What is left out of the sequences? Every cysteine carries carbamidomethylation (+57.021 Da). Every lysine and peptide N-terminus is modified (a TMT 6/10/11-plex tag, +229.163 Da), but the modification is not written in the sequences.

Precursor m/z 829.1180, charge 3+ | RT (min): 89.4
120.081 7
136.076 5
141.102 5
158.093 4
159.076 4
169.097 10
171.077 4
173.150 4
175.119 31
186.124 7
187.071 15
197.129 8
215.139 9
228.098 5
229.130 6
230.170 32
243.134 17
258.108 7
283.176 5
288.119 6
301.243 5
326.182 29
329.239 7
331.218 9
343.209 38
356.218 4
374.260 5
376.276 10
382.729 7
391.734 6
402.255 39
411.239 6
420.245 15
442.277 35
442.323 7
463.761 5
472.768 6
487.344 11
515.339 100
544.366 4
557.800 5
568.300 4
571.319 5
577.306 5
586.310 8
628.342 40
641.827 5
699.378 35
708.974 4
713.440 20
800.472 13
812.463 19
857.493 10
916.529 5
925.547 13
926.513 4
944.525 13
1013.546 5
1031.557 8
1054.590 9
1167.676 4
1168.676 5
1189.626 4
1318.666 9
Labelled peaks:
y1 +R 175.12
y3 +PA 343.21
y4 +V 442.28
y5 +E 571.32
y6 +G 628.34
y7 +A 699.38
y8 +L 812.46
y9 +L 925.55
y10 +E 1054.59
y11 +L 1167.68
b1 +T 331.22
b2 +A 402.26
b3 +L 515.34
b5 +PT 713.44
b6 +S 800.47
b7 +G 857.49
b8 +S 944.53
b9 +S 1031.56
b11 +TG 1189.63
b12 +E 1318.67
y1-17 158.09
y2-17 229.13
y3-17 326.18
b8-18 926.51
b9-18 1013.55
a2 374.26
a3 487.34
a8 916.53
PA-28 internal 141.10
TG internal 159.08
PA internal 169.10
GE internal 187.07
VP internal 197.13
EL-28 internal 215.14
EL internal 243.13
AGE internal 258.11
TGE internal 288.12
LEL internal 356.22
tag ion 230.17
y11 isotope 1168.68
Candidate: TALPTSGSSTGELELLAGEVPAR, probability 99%
Chemical formula: C104[13C]4H182N27[15N]O38; Calculated mass: 2484.3274 Da; Backbone bonds with an ion: 19 of 22; Protein match: Epsin-1 (Epn1, Q80VP1); Location: 411-433; Taxon: Mus musculus

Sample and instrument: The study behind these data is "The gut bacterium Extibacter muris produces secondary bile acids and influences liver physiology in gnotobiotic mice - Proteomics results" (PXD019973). The sample was sourced from Mus musculus. The sample: material: liver. Proteins were cut into peptides with trypsin. The spectra were recorded on Q Exactive HF.